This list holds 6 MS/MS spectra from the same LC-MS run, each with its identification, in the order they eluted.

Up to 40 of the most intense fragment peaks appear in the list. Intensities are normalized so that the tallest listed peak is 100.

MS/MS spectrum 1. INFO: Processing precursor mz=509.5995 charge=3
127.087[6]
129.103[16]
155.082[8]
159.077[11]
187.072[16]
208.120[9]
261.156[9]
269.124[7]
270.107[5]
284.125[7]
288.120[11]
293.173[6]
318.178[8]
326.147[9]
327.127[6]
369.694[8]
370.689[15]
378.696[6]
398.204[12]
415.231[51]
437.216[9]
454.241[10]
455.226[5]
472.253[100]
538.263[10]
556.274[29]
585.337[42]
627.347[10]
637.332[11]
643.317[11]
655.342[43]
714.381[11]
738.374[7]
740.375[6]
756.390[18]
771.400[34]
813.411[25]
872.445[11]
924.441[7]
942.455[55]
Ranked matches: {"KGPEGSVTGELGPGNK": 0.99}
Molecular formula: C64H107N19O24
Ion assignments: 127.087 [int GP-CO]; 129.103 [y1-H2O]; 155.082 [int GP]; 159.077 [int TG]; 187.072 [int EG]; 208.120 [y4++]; 261.156 [y2]; 269.124 [int PGN]; 270.107 [int TGE-H2O]; 284.125 [int GPE]; 288.120 [int TGE]; 293.173 [y6++]; 318.178 [y3]; 326.147 [int GPGN]; 369.694 [b8-H2O++]; 378.696 [b8++]; 398.204 [y4-NH3]; 415.231 [y4]; 455.226 [y5-NH3]; 472.253 [y5]; 538.263 [b6-H2O]; 556.274 [b6]; 585.337 [y6]; 627.347 [a7]; 637.332 [b7-H2O]; 655.342 [b7]; 714.381 [y7]; 738.374 [b8-H2O]; 756.390 [b8]; 771.400 [y8]; 813.411 [b9]; 872.445 [y9]; 924.441 [b10-H2O]; 942.455 [b10]

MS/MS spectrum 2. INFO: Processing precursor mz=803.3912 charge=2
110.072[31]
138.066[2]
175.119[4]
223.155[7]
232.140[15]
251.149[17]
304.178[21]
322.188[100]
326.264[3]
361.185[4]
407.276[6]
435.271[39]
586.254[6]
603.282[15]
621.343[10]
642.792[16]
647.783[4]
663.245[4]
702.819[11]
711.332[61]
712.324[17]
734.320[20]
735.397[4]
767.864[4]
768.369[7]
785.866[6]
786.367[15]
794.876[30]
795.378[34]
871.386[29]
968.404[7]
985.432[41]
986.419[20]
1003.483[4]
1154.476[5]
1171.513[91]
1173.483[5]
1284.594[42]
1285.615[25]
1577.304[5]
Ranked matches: {"ALHLWNHMNQEGR": 0.99}
Molecular formula: C69H104N24O19S
Ion assignments: 110.072 [immonium H]; 175.119 [y1]; 223.155 [int LH-CO]; 232.140 [y2]; 251.149 [int LH]; 304.178 [b3-H2O]; 322.188 [b3]; 361.185 [y3]; 407.276 [a4]; 435.271 [b4]; 586.254 [y9++]; 603.282 [y5]; 621.343 [b5]; 642.792 [y10++]; 702.819 [y11-NH3++]; 711.332 [y11++]; 734.320 [y6]; 735.397 [b6]; 767.864 [y12++]; 794.876 [parent-NH3++]; 795.378 [parent-NH3++ 13C]; 871.386 [y7]; 968.404 [y8-NH3]; 985.432 [y8]; 1003.483 [b8]; 1154.476 [y9-NH3]; 1171.513 [y9]; 1284.594 [y10]

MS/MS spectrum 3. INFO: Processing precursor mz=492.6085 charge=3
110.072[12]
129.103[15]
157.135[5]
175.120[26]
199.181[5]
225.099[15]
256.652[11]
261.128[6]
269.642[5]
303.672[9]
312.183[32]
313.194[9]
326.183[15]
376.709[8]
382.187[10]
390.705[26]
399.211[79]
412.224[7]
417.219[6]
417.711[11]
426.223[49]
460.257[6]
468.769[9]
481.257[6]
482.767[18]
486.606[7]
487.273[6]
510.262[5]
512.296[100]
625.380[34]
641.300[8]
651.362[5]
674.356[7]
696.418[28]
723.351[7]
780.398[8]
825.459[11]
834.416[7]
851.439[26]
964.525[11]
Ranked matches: {"KSHQGLEALLSHR": 0.99}
Molecular formula: C63H106N22O19
Ion assignments: 110.072 [immonium H]; 175.120 [y1]; 225.099 [int SH]; 256.652 [y4++]; 261.128 [b5-NH3++]; 269.642 [b5++]; 313.194 [y5++]; 326.183 [b6++]; 382.187 [y3-NH3]; 390.705 [b7++]; 399.211 [y3]; 417.219 [b8-H2O++]; 417.711 [b8-NH3++]; 426.223 [b8++]; 481.257 [b4]; 482.767 [b9++]; 486.606 [parent-H2O+++]; 512.296 [y4]; 625.380 [y5]; 651.362 [b6]; 674.356 [y12++]; 696.418 [y6]; 780.398 [b7]; 825.459 [y7]; 834.416 [b8-NH3]; 851.439 [b8]; 964.525 [b9]

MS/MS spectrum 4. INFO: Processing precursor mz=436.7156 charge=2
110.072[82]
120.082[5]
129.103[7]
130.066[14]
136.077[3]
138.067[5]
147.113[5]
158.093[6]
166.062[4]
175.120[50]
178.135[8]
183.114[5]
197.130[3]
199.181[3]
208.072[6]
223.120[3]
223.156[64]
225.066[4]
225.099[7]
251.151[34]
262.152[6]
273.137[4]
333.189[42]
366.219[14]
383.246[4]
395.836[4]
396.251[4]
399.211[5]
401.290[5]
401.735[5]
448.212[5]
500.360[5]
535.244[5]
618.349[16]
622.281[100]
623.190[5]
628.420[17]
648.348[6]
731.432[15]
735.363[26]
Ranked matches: {"HISSDASR": 0.99}
Molecular formula: C34H57N13O14
Ion assignments: 110.072 [immonium H]; 158.093 [y1-NH3]; 175.120 [y1]; 223.156 [a2]; 251.151 [b2]; 262.152 [y2]; 333.189 [y3]; 448.212 [y4]; 535.244 [y5]; 622.281 [y6]; 735.363 [y7]

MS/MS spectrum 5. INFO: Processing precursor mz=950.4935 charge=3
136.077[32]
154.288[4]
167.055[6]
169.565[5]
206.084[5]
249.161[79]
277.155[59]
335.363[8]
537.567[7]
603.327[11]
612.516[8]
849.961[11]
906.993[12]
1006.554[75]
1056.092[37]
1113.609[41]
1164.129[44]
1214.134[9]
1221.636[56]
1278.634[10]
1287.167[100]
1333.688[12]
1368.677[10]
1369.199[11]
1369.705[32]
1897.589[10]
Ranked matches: {"IYMDTDVISIRPIPEENFLAAQASR": 0.90}
Molecular formula: C126H201N33O40S
Ion assignments: 136.077 [immonium Y]; 249.161 [a2]; 277.155 [b2]; 603.327 [y6]; 849.961 [y15++]; 1006.554 [y18++]; 1056.092 [y19++]; 1113.609 [y20++]; 1164.129 [y21++]; 1221.636 [y22++]; 1278.634 [y23-NH3++]; 1287.167 [y23++]; 1368.677 [y24++]

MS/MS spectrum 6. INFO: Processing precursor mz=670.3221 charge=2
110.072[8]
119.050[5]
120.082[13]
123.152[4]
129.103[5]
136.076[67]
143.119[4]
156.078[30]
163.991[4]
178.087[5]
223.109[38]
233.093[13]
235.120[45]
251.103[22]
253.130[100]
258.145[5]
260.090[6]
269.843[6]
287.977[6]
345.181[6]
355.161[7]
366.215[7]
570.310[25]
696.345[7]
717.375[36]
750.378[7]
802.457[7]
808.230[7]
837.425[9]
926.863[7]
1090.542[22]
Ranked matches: {"YSSN[+0.9840]GIFGFLPH": 0.99}
Molecular formula: C64H86N14O18
Ion assignments: 110.072 [immonium H]; 120.082 [immonium F]; 136.076 [immonium Y]; 156.078 [y1]; 223.109 [a2]; 233.093 [b2-H2O]; 235.120 [y2-H2O]; 251.103 [b2]; 253.130 [y2]; 260.090 [int SN[+0.9840]G]; 366.215 [y3]; 570.310 [y5]; 717.375 [y6]

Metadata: organism=Homo sapiens. Fragmentation | HCD.